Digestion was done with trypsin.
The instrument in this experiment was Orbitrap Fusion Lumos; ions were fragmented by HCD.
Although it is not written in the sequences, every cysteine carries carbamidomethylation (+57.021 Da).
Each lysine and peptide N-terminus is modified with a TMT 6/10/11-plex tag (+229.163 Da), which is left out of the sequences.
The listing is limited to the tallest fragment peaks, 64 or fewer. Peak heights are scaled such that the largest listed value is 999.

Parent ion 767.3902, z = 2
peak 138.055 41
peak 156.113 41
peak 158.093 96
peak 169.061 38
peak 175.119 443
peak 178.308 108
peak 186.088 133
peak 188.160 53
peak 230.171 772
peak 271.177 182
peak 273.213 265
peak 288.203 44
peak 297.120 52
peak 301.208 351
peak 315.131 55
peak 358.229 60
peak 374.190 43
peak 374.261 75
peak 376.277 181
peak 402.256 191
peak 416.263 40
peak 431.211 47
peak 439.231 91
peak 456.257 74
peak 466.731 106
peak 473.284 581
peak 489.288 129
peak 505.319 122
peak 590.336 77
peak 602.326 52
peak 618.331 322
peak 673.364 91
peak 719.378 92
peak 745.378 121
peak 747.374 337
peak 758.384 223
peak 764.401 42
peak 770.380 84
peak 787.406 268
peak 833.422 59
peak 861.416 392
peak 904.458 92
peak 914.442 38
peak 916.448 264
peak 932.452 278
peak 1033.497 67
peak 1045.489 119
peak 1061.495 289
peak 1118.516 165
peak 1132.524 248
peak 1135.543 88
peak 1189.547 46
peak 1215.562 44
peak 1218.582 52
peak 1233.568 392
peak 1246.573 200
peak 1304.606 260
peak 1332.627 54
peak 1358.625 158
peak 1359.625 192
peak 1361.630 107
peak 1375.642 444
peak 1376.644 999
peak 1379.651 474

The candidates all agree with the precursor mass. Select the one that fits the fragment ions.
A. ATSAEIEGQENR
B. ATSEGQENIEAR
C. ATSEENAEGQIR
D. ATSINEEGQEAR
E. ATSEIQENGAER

It is C, ATSEENAEGQIR. b and y ion matches: 7 for A, 11 for B, 21 for C, 7 for D and 9 for E.

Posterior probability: 99%
Marked peaks: y1-NH3 158.093, y1 175.119, int NA 186.088, cleaved tag 230.171, y2-NH3 271.177, a1 273.213, y2 288.203, int ENA-H2O 297.120, b1 301.208, int ENA 315.131, a2 374.261, b2 402.256, y3 416.263, y4-NH3 456.257, y4 473.284, b3 489.288, a4 590.336, y5 602.326, b4 618.331, y6 673.364, a5 719.378, b5 747.374, parent-H2O++ 758.384, y7-NH3 770.380, y7 787.406, a6 833.422, b6 861.416, a7 904.458, b7-H2O 914.442, y8 916.448, b7 932.452, a8 1033.497, y9 1045.489, b8 1061.495, b9 1118.516, y10 1132.524, y11-H2O 1215.562, a10 1218.582, y11 1233.568, b10 1246.573